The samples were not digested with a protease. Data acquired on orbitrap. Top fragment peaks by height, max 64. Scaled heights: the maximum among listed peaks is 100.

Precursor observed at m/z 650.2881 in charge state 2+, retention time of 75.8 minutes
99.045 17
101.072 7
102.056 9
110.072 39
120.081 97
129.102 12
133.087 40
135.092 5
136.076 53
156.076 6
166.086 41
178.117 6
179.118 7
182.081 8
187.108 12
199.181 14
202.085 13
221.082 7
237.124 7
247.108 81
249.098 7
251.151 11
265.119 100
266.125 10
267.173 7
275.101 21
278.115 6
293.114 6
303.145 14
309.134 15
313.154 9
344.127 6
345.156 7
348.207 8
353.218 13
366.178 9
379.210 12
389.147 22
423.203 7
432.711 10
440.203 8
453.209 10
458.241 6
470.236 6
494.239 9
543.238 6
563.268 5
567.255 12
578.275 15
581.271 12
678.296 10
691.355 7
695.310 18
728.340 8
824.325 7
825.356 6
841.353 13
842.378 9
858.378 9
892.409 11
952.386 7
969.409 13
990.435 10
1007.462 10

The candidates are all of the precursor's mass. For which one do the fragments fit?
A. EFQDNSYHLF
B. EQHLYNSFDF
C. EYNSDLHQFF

Answer: C
b and y ions matched in the spectrum: 1 for A, 1 for B and 6 for C.

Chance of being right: 99%
Labelled peaks: 166.086 -> y1, 313.154 -> y2, 578.275 -> y4, 691.355 -> y5, 1007.462 -> y8, 293.114 -> b2, 423.203 -> y3-H2O, 990.435 -> y8-NH3, 275.101 -> b2-H2O, 389.147 -> b3-H2O, 841.353 -> b7-H2O, 969.409 -> b8-H2O, 102.056 -> a1, 265.119 -> a2, 251.151 -> int. LH, 266.125 -> int. HQ, 278.115 -> int. YN, 366.178 -> int. DLH, 379.210 -> int. LHQ, 453.209 -> int. SDLH, 494.239 -> int. DLHQ, 101.072 -> immonium Q, 110.072 -> immonium H, 120.081 -> immonium F, 136.076 -> immonium Y